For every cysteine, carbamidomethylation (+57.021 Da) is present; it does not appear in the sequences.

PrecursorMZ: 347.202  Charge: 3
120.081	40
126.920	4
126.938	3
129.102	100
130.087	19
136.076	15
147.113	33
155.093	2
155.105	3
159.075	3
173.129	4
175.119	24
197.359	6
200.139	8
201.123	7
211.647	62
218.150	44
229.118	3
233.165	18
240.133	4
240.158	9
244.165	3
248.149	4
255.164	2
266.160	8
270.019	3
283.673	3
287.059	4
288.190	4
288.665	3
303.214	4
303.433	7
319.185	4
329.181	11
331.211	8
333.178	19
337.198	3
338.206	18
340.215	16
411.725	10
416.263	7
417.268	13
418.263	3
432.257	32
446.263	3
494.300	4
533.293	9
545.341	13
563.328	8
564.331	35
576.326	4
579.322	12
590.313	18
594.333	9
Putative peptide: HKAIGSIDAK (0.99)
Calculated mass: 1038.5822 Da
Matched intensity: 44%
Bond coverage: 8 of 9
Termini: one end was not made by the enzyme
Fragment assignments:
m/z 129.102: y1-H2O
m/z 130.087: y1-NH3
m/z 147.113: y1
m/z 200.139: y2-H2O
m/z 201.123: y2-NH3
m/z 218.150: y2
m/z 248.149: b2-H2O
m/z 266.160: b2
m/z 288.665: b6-H2O++
m/z 319.185: b3-H2O
m/z 329.181: int AIGS
m/z 333.178: y3
m/z 337.198: b3
m/z 411.725: b8++
m/z 446.263: y4
m/z 533.293: y5
m/z 576.326: b6-H2O
m/z 590.313: y6
m/z 594.333: b6

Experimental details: Protease: trypsin. Spectra were acquired by HCD fragmentation.